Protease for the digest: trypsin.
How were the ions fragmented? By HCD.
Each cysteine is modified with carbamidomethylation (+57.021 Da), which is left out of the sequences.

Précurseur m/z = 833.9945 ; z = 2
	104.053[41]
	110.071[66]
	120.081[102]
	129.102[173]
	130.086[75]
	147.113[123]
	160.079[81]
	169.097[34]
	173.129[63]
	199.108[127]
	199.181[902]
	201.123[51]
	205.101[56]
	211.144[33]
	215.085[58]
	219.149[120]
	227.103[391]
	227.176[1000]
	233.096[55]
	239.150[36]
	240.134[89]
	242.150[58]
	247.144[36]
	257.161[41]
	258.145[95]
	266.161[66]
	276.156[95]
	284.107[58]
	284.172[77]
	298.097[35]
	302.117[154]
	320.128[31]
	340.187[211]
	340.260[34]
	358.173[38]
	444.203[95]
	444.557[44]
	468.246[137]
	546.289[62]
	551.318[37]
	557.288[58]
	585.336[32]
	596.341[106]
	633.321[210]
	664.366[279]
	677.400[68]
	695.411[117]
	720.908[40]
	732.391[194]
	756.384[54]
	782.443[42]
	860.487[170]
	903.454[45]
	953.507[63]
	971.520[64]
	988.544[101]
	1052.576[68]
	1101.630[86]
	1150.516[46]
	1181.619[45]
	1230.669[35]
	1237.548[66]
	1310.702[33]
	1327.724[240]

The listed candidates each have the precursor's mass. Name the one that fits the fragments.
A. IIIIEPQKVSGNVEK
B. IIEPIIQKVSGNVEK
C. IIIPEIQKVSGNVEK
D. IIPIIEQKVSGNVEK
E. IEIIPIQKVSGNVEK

C
Matching b and y ions: 12 for A, 11 for B, 15 for C, 10 for D and 9 for E.

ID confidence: 99%
Explained peaks:
147.113  y1
276.156  y2
546.289  y5
633.321  y6
732.391  y7
860.487  y8
988.544  y9
1101.630  y10
551.318  y10(2+)
1230.669  y11
1327.724  y12
664.366  y12(2+)
720.908  y13(2+)
227.176  b2
340.260  b3
129.102  y1-H2O
130.086  y1-NH3
258.145  y2-H2O
971.520  y9-NH3
1310.702  y12-NH3
199.181  a2
199.108  PE-CO internal
211.144  IP internal
227.103  PE internal
242.150  IQ internal
257.161  QK internal
340.187  IPE internal
358.173  VSGN internal
468.246  PEIQ internal
596.341  PEIQK internal
695.411  PEIQKV internal